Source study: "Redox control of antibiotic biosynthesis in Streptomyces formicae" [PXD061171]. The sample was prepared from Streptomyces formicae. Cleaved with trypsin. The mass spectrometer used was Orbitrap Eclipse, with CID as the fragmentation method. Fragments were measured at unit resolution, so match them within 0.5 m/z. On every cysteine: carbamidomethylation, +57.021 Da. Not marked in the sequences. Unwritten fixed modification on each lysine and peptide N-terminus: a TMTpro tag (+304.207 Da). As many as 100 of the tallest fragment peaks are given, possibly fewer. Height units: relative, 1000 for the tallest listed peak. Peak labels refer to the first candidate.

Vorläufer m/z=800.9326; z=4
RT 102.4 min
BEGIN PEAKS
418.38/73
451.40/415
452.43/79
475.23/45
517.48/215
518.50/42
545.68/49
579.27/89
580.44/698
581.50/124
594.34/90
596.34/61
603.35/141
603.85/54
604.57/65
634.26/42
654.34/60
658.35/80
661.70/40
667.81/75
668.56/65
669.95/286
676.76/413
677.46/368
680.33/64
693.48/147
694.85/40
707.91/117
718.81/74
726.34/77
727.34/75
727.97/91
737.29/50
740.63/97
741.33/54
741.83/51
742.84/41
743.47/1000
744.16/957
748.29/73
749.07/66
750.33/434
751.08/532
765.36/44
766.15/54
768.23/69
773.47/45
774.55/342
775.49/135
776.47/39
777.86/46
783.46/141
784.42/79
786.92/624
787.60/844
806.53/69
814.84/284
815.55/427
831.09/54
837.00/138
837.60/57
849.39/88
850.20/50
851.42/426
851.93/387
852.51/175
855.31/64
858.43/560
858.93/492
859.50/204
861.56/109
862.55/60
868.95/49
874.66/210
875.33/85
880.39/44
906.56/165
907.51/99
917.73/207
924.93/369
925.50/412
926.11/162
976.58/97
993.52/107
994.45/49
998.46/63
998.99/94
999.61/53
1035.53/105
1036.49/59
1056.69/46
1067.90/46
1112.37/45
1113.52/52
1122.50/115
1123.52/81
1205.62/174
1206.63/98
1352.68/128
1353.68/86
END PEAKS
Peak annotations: 451.40 y1 +K, 580.44 y2 +E, 693.48 y3 +L, 743.47 y11++, 786.92 y12++ +S, 851.42 y13++ +E, 924.93 y14++ +F, 998.99 y15++ +F, 418.38 b1 +L, 517.48 b2 +V, 774.55 b5 +SGL, 861.56 b6 +S, 976.58 b7 +D, 1205.62 b10 +GGD, 1352.68 b11 +F, 750.33 b12++ +F, 814.84 b13++ +E, 858.43 b14++ +S, 917.73 y5-H2O, 452.43 y1 isotope, 518.50 b2 isotope, 581.50 y2 isotope, 775.49 b5 isotope, 862.55 b6 isotope, 1206.63 b10 isotope, 1353.68 b11 isotope
Candidates:
  LVSGLSDGGDFFESPPEGGLELLEK, 90%
Calculated monoisotopic mass: 3199.6786 Da | Matched intensity: 41% | Bonds covered: 13 of 24 | From protein: FAD-binding protein (KY5_6674, A0A291QJE3) | Residues the ladder does not order: S3-L5, G8-D10, P15-L22